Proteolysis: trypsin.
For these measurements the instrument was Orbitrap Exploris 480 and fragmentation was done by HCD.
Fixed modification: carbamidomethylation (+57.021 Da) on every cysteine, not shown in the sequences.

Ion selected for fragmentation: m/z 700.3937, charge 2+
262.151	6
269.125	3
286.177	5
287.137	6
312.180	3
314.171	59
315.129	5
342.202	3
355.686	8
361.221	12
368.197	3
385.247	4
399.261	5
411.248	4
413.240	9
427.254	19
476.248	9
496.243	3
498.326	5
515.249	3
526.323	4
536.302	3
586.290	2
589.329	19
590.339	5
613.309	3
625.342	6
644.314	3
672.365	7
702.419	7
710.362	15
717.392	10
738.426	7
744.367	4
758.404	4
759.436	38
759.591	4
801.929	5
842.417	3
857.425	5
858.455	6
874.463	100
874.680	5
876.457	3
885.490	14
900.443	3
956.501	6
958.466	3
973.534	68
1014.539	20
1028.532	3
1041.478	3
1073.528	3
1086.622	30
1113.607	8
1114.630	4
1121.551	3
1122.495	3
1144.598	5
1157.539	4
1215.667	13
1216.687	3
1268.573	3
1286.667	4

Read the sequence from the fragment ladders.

The precursor is at m/z 700.3937, its charge is 2+, and its neutral mass is 1398.773 Da.

y series | from C-terminus | start H2O + H+ (19.018):
y2 262.151: +243.133 = a gap that fits D + K, or R + S (order open)
y3 361.221: +99.070 = V
y4 476.248: +115.027 = D
y5 589.329: +113.081 = L/I
y6 702.419: +113.090 = L/I
y7 759.436: +57.017 = G
y8 874.463: +115.027 = D
y9 973.534: +99.071 = V
y10 1086.622: +113.088 = L/I
y11 1215.667: +129.045 = E
From the final y ion to the full peptide (MH+): 184.11 = a gap that fits A + L/I (order open)

b series read N-terminus first; origin at a proton (1.007):
b? 314.171: +313.164 = a stretch that the mass alone does not identify
b? 427.254: +113.083 = L/I
b? 526.323: +99.069 = V

Reading, N- to C-terminus: [gap 184.11]ELVDGLLDV[gap 243.133] (unresolved stretches are given as masses). Each L may be isoleucine.

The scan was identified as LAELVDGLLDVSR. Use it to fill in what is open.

The gap of 184.11 is LA, calculated 184.121.
The gap of 243.133 is SR, calculated 243.133.
Its calculated mass is 1398.772 Da, and the precursor gives 1398.773.

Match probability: 99%
Matched peaks: y8 = 874.463; y9 = 973.534; b3 = 314.171; y7 = 759.436; y10 = 1086.622; b4 = 427.254; y5 = 589.329; y11 = 1215.667; y3 = 361.221; internal-AELV = 413.240; y4 = 476.248; y6 = 702.419; y9-NH3 = 956.501; y2 = 262.151; a4 = 399.261; a3 = 286.177; a5 = 498.326; y8-NH3 = 857.425; b5 = 526.323; internal-ELV = 342.202